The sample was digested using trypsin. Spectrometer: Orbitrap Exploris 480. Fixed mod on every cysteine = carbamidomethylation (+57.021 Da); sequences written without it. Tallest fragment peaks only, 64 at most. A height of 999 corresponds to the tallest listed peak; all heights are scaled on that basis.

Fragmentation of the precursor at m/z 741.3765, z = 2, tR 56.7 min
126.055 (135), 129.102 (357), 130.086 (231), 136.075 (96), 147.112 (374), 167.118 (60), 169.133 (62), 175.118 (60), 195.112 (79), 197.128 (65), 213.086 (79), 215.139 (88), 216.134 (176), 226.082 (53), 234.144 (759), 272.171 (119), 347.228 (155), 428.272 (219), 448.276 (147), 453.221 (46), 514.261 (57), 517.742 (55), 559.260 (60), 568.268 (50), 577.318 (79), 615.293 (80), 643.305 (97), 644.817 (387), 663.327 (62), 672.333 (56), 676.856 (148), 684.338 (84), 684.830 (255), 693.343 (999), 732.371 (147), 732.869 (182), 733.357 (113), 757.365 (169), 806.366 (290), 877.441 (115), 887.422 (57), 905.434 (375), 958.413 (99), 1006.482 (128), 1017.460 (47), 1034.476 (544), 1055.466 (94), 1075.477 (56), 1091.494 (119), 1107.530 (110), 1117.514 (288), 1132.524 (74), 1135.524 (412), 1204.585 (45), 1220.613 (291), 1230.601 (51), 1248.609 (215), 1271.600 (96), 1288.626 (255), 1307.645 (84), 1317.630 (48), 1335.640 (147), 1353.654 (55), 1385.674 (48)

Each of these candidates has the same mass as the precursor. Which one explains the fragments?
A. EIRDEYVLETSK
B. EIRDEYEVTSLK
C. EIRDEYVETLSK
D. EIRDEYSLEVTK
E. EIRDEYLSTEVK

Answer: C
Matching the b and y ions to the spectrum gives 11 for A, 12 for B, 17 for C, 10 for D and 8 for E.

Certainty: 0.99
Fragment annotation: y1-H2O 129.10 | y1-NH3 130.09 | Imm-Y 136.08 | y1 147.11 | a2 215.14 | y2-H2O 216.13 | y2 234.14 | y3 347.23 | y4 448.28 | b7²⁺ 453.22 | b4 514.26 | b8²⁺ 517.74 | b9-H2O²⁺ 559.26 | b9²⁺ 568.27 | y5 577.32 | b5 643.31 | y11²⁺ 676.86 | parent-H2O²⁺ 732.37 | parent-NH3²⁺ 732.87 | b6 806.37 | a7 877.44 | b7-H2O 887.42 | b7 905.43 | a8 1006.48 | b8-NH3 1017.46 | b8 1034.48 | a9 1107.53 | b9-H2O 1117.51 | b9 1135.52 | a10 1220.61 | b10-H2O 1230.60 | b10 1248.61 | a11 1307.65 | b11-H2O 1317.63 | b11 1335.64